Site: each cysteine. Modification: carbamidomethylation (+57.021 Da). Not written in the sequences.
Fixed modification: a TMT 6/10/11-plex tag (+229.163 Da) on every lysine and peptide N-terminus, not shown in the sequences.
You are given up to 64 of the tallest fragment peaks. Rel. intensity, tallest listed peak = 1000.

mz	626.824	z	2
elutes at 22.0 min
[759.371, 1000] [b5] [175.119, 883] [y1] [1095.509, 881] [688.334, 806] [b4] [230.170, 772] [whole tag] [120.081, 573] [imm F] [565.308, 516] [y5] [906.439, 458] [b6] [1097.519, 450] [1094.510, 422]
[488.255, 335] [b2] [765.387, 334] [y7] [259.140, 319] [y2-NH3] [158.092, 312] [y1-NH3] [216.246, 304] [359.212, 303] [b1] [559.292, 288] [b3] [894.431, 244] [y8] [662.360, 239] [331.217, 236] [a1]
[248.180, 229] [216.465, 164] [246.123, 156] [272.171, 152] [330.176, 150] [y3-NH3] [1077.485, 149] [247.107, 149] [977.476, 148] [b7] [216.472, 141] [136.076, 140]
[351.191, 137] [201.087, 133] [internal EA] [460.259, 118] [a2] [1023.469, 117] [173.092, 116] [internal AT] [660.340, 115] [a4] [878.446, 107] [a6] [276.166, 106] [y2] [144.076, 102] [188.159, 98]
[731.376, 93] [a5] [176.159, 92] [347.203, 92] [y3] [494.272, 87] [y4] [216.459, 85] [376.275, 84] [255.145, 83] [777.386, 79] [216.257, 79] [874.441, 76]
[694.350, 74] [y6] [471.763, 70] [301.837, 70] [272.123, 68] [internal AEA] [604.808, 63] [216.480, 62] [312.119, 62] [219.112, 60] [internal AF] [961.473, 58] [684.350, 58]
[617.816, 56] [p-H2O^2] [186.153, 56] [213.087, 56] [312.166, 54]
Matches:
1. EEAEAFATR | 99%
Modified residues: only the fixed ones; Explained intensity: 63%; Bond coverage: 8 of 8; Order not shown by the fragments: none

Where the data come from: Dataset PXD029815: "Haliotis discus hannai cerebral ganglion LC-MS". The sample analysed here came from Haliotis discus hannai. Enzymatic digestion was performed using trypsin. The measurements used LTQ FT as the mass spectrometer and HCD for fragmentation.